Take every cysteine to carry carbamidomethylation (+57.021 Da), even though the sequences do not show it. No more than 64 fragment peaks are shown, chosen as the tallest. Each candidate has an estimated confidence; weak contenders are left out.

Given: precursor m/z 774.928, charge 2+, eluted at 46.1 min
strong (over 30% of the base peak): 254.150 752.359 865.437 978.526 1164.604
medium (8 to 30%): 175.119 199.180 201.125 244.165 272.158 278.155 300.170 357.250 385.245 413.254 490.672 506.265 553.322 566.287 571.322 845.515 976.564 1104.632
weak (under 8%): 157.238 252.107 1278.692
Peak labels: y1+ = 175.12, internal SL = 201.13, a3+ = 244.17, b3-H2O+ = 254.15, b3+ = 272.16, internal IW = 300.17, a4+ = 357.25, b4+ = 385.25, internal LIW = 413.25, b5-H2O+ = 553.32, y4+ = 566.29, b5+ = 571.32, y6+ = 752.36, y7+ = 865.44, y8+ = 978.53, y9+ = 1164.60
Sequences that fit: {"ASLIWIIGEYVER": "99%"}
PTMs: none; Elemental formula: C73H113N17O20; Share of listed intensity explained: 83%; Backbone bonds with an ion: 7 of 12; Residues the ladder does not order: A1-L3, G8-E9, Y10-E12

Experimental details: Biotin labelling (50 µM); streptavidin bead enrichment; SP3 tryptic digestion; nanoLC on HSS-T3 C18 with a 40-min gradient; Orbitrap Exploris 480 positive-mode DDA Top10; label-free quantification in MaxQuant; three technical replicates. Recorded for this sample: organism: Plasmodium falciparum; strain: NF54; extract: streptavidin pull-down of biotinylated proteins; method: nanoLC-MS/MS Orbitrap Exploris 480 DDA positive mode. The proteins underwent trypsin digestion. The spectra were recorded with HCD fragmentation.